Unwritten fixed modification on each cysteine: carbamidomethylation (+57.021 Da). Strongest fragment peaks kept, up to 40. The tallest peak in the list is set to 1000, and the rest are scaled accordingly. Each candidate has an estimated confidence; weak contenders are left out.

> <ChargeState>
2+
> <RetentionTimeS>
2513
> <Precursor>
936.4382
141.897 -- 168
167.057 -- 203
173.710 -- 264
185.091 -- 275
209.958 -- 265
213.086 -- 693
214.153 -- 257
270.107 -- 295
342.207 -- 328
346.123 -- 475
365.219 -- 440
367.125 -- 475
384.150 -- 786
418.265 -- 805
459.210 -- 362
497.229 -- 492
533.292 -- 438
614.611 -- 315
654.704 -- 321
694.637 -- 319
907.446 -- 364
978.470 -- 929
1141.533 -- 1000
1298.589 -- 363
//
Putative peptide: FSPDGNLYATGSEDGTIK
Probability correct: 0.90
Elemental formula: C81H122N20O31; Calculated mass: 1870.8585 Da; Precursor mass error: +1.8 ppm; Cleavages seen: 4 of 17; Source protein: Serine-threonine kinase receptor-associated protein (MMYC01_204510, A0A175W4C5); Protein's organism: Madurella mycetomatis
Fragment annotation: y4 (418.265); y5 (533.292); y10 (978.470); y11 (1141.533); PDG internal (270.107); PDGN internal (384.150)

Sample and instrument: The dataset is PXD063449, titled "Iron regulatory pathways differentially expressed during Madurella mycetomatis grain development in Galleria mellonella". Species sampled: Madurella mycetomatis. Experimental condition: strain: MM55; material: mycelia; treatment: iron limitation; time: 7 days; medium: iron-deplete yeast nitrogen base with glucose and glutamine, pH 6.5; extract: SDS lysate, FASP tryptic digest. The protein sample was treated with trypsin for digestion. Mass spectrometer Q Exactive, fragmentation HCD.